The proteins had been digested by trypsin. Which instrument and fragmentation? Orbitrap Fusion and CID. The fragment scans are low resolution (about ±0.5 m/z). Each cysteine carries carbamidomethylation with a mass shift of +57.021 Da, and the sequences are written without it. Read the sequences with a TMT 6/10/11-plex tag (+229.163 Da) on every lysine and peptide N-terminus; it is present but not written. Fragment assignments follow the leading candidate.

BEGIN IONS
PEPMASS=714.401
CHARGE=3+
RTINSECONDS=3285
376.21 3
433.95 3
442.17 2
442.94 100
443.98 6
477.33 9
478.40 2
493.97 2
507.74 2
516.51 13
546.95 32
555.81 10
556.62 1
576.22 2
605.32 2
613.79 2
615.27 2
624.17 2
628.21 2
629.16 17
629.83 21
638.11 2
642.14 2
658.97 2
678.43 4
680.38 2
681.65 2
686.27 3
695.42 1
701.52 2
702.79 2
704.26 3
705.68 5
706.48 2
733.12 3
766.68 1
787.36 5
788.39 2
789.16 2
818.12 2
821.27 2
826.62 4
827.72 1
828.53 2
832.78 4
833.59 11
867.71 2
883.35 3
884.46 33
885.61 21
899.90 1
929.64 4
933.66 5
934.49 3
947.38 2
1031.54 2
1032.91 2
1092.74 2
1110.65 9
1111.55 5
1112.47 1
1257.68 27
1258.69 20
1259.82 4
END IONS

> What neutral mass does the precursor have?
2140.181 Da [(m/z − 1.00728) × 3].

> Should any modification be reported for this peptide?
No, there is none to report.

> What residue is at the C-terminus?
It is lysine (K).

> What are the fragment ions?
376.21 -> y1; 442.94 -> y6++; 477.33 -> y2; 478.40 -> y2 isotope; 516.51 -> y7++; 546.95 -> b7-H2O++; 555.81 -> b7++; 576.22 -> y3; 629.16 -> b8++; 787.36 -> y5; 788.39 -> y5 isotope; 884.46 -> y6; 885.61 -> y6 isotope; 1031.54 -> y7; 1110.65 -> b7; 1111.55 -> b7 isotope; 1257.68 -> b8; 1258.69 -> b8 isotope

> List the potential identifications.
  AYLPWSYFPPNVTK (0.99)

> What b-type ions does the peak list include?
b7 and b8.

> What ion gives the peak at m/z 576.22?
The annotation at m/z 576.22 is y3, which stands for the last 3 residues (VTK), charge 1+.

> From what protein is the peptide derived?
UPF0462 protein C4orf33 (C4orf33, Q8N1A6), residues 118 to 131.

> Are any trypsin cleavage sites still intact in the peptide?
Count: 0.